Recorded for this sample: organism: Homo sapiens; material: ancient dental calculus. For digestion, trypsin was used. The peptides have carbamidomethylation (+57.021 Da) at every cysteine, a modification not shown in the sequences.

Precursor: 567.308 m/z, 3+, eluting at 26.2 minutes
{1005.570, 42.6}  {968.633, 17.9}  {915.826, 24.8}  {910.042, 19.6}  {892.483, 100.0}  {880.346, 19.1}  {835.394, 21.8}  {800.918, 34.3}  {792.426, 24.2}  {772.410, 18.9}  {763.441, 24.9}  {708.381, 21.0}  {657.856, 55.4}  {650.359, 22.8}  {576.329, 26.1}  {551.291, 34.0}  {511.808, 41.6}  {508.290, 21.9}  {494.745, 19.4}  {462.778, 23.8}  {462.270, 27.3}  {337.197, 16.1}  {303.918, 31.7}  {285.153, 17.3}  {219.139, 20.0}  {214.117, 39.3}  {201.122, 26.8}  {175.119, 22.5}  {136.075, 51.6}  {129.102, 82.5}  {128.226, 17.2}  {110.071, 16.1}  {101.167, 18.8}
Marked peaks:
175.119	y1
462.270	y8^2
511.808	y9^2
576.329	y10^2
657.856	y11^2
708.381	y12^2
772.410	y14^2
800.918	y15^2
214.117	b3
285.153	b4
1005.570	y9-NH3
129.102	a2
136.075	imm Y
Peptide matches:
  VGGATYQ(+0.98)VPVEVRPAR [near certain, 99%]
Modifications: deamidation on Q7 | Explained intensity: 48% | Measured neutral mass: 1698.902 Da